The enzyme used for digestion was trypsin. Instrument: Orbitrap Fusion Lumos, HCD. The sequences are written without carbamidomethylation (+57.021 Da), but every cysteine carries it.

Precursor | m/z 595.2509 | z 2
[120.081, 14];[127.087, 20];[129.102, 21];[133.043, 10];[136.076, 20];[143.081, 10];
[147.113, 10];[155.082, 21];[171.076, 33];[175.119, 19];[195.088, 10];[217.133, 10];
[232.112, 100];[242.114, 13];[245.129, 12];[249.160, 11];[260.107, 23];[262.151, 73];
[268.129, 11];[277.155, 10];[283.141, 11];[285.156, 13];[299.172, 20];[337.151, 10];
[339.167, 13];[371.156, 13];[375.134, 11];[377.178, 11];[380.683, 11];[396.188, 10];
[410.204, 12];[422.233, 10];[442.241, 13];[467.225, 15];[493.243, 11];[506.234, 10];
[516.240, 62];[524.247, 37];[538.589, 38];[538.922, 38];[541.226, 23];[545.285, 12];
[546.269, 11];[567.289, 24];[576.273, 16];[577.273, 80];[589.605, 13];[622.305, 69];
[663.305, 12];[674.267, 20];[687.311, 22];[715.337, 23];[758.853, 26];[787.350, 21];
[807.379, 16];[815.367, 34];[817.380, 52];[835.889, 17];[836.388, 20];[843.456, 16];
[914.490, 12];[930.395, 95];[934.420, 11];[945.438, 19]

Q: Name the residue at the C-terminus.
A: Arginine, symbol R.

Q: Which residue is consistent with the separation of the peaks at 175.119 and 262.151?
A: For a gap of 87.032, the match is serine (S), with residue mass 87.032.

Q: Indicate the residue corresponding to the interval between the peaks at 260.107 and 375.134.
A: Between the peaks lies a gap of 115.027, matching aspartate (D), for which the residue mass is 115.027.

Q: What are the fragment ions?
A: 120.08 (imm. F) | 133.04 (a1+) | 136.08 (imm. Y) | 175.12 (y1+) | 232.11 (a2+) | 260.11 (b2+) | 262.15 (y2+) | 375.13 (b3+) | 377.18 (y3+) | 506.23 (y4-H2O+) | 524.25 (y4+) | 687.31 (y5+) | 815.37 (y7+) | 930.40 (y8+)

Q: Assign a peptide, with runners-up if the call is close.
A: CVDGAYFN(deam)SR, probability 99%

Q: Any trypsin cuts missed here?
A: None.